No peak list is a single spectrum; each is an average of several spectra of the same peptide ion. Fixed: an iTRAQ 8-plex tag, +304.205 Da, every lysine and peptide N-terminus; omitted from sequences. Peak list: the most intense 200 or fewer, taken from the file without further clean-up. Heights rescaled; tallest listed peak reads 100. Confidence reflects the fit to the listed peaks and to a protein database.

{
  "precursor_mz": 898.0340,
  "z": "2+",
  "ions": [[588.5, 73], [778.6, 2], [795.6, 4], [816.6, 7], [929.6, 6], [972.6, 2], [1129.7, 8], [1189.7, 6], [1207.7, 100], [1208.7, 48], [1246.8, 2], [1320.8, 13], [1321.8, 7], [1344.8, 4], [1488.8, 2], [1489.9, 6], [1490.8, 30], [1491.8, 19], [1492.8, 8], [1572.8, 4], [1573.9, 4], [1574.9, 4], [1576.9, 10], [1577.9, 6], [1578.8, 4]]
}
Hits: {"GLIPMLAEGSAK": 0.99}
Calculated mass: 1794.0535 Da
Share of listed intensity explained: 74%
Bonds covered: 7 of 11
Order not fixed by the main ion series: G1-L2, P4-M5, G9-A11
Ions assigned:
ion	m/z
y9	1207.7
b3	588.5
y9+i	1208.7
y10	1320.8
b8	1129.7
b5	816.6
y10+i	1321.8
b6	929.6
y9-H2O	1189.7
y5	795.6
b11	1344.8
y5-NH3	778.6
a7	972.6

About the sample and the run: Derived from Arabidopsis thaliana. The peptide ions were fragmented by CID. Fragments were measured at unit resolution, so match them within 0.5 m/z.